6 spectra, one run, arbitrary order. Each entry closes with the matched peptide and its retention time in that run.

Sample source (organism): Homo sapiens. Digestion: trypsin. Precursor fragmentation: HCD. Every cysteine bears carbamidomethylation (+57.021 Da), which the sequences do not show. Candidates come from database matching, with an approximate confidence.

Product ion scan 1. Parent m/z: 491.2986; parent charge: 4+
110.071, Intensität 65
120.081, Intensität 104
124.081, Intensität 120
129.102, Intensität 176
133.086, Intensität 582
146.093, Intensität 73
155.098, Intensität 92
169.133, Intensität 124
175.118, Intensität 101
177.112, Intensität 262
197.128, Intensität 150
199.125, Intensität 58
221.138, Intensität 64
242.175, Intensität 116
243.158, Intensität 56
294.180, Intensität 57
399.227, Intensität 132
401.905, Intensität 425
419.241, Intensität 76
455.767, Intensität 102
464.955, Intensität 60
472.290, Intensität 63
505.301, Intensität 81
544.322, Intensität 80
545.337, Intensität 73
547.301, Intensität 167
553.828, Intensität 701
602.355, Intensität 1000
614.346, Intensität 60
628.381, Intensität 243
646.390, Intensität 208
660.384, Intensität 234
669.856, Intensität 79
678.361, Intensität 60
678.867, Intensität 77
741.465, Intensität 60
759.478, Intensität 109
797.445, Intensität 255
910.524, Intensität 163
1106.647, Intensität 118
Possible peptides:
- GVKFLTLPPVLHLQLMR | confident
Annotation:
immonium H 110.071
immonium F 120.081
a2 129.102
int(PV-CO) 169.133
y1 175.118
int(PV) 197.128
int(PPV) 294.180
y6++ 399.227
y10+++ 401.905
y3 419.241
y7++ 455.767
y8++ 505.301
int(PPVLH) 544.322
y4 547.301
y9++ 553.828
y10++ 602.355
b6-H2O 628.381
b6 646.390
y5 660.384
b7-H2O 741.465
b7 759.478
y6 797.445
y7 910.524
y9 1106.647
RT: 58.1 min

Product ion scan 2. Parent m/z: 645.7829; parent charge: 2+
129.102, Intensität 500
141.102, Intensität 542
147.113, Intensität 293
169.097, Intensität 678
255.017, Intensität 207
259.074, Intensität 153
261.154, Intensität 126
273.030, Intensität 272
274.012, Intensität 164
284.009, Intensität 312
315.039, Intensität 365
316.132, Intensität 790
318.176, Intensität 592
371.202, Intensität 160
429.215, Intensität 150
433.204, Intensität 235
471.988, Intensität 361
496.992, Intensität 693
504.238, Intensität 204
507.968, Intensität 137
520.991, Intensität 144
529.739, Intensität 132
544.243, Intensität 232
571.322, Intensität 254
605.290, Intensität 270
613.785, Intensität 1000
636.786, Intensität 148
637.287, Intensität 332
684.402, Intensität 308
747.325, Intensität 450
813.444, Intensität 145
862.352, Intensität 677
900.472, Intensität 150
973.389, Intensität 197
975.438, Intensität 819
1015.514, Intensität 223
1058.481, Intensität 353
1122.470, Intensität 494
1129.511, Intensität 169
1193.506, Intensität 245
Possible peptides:
- PAM(+15.99)LDNEADGNK | confident
Annotation:
y1-H2O 129.102
a2 141.102
y1 147.113
b2 169.097
y2 261.154
b3 316.132
y3 318.176
b4 429.215
y4 433.204
y5 504.238
b5 544.243
precursor-CH4SO++ 613.785
y7 747.325
y8 862.352
b9 973.389
y9 975.438
y10 1122.470
y11-CH4SO 1129.511
y11 1193.506
RT: 28.3 min

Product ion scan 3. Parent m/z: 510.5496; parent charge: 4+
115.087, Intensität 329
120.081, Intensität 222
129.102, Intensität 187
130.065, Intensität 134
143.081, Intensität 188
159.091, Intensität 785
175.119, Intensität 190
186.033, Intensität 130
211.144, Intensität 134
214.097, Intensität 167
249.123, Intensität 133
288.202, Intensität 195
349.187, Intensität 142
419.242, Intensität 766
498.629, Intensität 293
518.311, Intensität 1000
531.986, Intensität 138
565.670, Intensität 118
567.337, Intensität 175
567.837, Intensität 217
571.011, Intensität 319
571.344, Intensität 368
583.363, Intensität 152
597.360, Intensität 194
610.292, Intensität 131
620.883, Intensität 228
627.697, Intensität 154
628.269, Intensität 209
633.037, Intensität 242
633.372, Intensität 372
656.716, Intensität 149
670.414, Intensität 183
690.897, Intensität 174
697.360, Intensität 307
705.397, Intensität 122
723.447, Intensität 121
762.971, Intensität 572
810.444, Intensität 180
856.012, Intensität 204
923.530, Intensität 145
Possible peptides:
- AAWWGKVPRKDLIVMLR | confident
Annotation:
a2 115.087
b2 143.081
immonium W 159.091
y1 175.119
y2 288.202
y3 419.242
y4 518.311
y14+++ 571.011
y14+++ iso1 571.344
y10++ 620.883
y15+++ 633.037
y15+++ iso1 633.372
y16+++ 656.716
y11++ 670.414
int(PRKDLI) 723.447
y13++ 762.971
y14++ 856.012
RT: 48.6 min

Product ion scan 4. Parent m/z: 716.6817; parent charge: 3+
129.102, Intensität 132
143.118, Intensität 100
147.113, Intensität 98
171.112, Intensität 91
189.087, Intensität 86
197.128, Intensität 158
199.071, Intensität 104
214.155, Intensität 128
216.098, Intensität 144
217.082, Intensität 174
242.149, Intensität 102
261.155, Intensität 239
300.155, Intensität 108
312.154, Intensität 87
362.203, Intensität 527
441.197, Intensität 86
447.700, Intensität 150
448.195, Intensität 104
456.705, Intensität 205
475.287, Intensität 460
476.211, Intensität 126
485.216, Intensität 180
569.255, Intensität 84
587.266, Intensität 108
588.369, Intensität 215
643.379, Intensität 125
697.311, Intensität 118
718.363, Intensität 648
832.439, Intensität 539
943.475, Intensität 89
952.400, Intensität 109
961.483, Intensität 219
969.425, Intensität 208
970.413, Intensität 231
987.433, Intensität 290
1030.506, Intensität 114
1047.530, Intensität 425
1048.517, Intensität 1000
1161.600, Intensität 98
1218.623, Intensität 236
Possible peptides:
- QLSEEQNTGISQ(+0.98)DEILTNK | confident
Annotation:
y1-H2O 129.102
int(GI-CO) 143.118
y1 147.113
int(GI) 171.112
int(SE-CO) 189.087
int(SE-H2O) 199.071
a2 214.155
int(NT) 216.098
int(SE) 217.082
b2 242.149
y2 261.155
b3-NH3 312.154
y3 362.203
b4-NH3 441.197
y4 475.287
b5-H2O 569.255
b5 587.266
y5 588.369
b6-H2O 697.311
y7 832.439
y8-H2O 943.475
y8 961.483
b9-H2O 969.425
b9-NH3 970.413
b9 987.433
y9-H2O 1030.506
y9 1048.517
y10 1161.600
y11 1218.623
RT: 40.2 min

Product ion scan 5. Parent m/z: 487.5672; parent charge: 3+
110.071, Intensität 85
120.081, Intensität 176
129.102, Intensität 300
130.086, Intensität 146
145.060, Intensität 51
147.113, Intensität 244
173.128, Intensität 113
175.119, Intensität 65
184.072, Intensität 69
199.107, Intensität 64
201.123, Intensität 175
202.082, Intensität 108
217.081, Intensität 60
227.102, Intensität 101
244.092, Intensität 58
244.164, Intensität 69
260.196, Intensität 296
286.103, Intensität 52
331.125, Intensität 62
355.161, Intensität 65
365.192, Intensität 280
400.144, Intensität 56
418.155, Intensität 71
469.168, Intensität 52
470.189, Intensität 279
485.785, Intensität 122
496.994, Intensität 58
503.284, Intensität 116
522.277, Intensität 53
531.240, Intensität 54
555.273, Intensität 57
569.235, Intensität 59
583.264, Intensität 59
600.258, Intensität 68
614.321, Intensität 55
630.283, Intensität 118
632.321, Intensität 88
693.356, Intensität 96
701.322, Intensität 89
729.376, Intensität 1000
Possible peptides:
- ISSENSNPEQDLK | confident
Annotation:
y1-H2O 129.102
y1-NH3 130.086
y1 147.113
a2 173.128
int(NS-H2O) 184.072
int(PE-CO) 199.107
b2 201.123
int(NS) 202.082
int(SE) 217.081
int(PE) 227.102
int(EN) 244.092
y2 260.196
int(SEN) 331.125
int(PEQ) 355.161
y6++ 365.192
int(SSEN) 418.155
int(PEQD) 470.189
y4 503.284
b5 531.240
b6-H2O 600.258
y5 632.321
y6 729.376
RT: 29.0 min

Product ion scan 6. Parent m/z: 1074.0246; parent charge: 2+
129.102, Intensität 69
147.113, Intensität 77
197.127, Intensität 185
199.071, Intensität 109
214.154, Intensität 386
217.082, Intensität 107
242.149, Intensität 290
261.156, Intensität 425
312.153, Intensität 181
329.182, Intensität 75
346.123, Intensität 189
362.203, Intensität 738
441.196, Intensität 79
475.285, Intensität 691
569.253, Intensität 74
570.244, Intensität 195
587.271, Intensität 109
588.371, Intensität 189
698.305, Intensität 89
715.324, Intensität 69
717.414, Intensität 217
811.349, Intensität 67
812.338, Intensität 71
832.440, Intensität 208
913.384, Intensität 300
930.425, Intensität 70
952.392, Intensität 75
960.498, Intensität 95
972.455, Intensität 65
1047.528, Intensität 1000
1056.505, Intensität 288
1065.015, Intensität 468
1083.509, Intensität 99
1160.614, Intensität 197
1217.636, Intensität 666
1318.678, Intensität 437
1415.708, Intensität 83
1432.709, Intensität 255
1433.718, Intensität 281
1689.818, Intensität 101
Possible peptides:
- QLSEEQNTGISQDEILTNK | confident
Annotation:
y1-H2O 129.102
y1 147.113
int(SE-H2O) 199.071
a2 214.154
int(SE) 217.082
b2 242.149
y2 261.156
b3-NH3 312.153
b3 329.182
int(SEE) 346.123
y3 362.203
b4-NH3 441.196
y4 475.285
b5-H2O 569.253
b5-NH3 570.244
b5 587.271
y5 588.371
b6 715.324
y6 717.414
b7-NH3 812.338
y7 832.440
b8-NH3 913.384
y8 960.498
y9 1047.528
precursor-H2O++ 1065.015
y10 1160.614
y11 1217.636
y12 1318.678
y13-NH3 1415.708
y15 1689.818
RT: 41.6 min